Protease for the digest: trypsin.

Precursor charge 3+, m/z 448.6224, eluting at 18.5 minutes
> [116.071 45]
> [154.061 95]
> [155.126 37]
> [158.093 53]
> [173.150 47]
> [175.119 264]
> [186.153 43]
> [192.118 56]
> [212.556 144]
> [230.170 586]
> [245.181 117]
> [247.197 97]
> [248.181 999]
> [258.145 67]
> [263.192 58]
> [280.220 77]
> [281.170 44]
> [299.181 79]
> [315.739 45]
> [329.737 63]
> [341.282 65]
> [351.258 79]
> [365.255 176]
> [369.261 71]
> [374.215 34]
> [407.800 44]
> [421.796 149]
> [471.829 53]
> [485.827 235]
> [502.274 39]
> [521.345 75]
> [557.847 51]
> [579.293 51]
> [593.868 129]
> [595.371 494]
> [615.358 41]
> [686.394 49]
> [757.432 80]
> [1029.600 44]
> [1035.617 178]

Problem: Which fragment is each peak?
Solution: y1+ +R 175.119, y3+ +AQ 374.215, y4+ +Q 502.274, y5+ +L 615.358, y6+ +A 686.394, y7+ +A 757.432, b2++ +[+229.1629]-K[+229.1629]A 329.737, b3++ +A 365.255, b4++ +L 421.796, b5++ +Q 485.827, b6++ +A 521.345, y1-NH3+ 158.093, whole tag 230.170

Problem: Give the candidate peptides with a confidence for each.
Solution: [+229.1629]-K[+229.1629]AALQAQR, 99%

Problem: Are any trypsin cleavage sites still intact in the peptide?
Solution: Cleavage was missed after K1, for a total of 1.